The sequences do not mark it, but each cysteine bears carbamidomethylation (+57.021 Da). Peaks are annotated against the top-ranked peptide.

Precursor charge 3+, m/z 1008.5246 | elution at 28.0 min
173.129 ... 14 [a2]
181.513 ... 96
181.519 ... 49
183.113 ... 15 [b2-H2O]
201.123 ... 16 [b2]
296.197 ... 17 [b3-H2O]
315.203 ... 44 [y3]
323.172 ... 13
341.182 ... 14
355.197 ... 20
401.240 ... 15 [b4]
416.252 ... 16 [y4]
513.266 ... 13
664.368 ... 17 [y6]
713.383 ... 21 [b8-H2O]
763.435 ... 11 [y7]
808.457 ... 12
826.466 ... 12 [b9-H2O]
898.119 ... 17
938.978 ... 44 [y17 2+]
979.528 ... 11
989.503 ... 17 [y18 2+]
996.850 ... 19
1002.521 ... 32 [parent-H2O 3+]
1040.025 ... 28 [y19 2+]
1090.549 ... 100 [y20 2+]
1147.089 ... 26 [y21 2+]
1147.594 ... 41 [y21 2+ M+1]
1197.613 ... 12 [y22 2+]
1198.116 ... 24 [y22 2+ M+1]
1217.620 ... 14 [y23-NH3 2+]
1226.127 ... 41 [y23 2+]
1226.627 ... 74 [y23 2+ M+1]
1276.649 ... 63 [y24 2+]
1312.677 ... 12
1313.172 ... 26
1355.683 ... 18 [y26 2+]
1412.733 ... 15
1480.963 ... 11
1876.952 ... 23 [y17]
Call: VTLSATGTITTTPATVDDCNKIVTFTPAK (0.99)
Calculated monoisotopic mass: 3022.5533 Da; Share of listed intensity explained: 70%; Cleavages seen: 15 of 28; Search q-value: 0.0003; Order not shown by the fragments: V1-T2, P13-I22, T24-F25, P27-K29

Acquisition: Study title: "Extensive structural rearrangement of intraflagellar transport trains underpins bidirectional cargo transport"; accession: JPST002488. The biological source of the sample is Chlamydomonas reinhardtii. The sample: strain: CC-4422 (dhc1b-3, mt+); genotype: dhc1b-3 temperature-sensitive dynein-2 heavy chain mutant; material: cilia; treatment: 34 °C for 10 hours, in situ DSSO cross-linking; medium: Tris-acetate-phosphate (TAP); extract: DSSO cross-linked peptides, size exclusion chromatography fraction; fraction: SEC B2. The digest was prepared with trypsin. Acquired on Orbitrap Eclipse.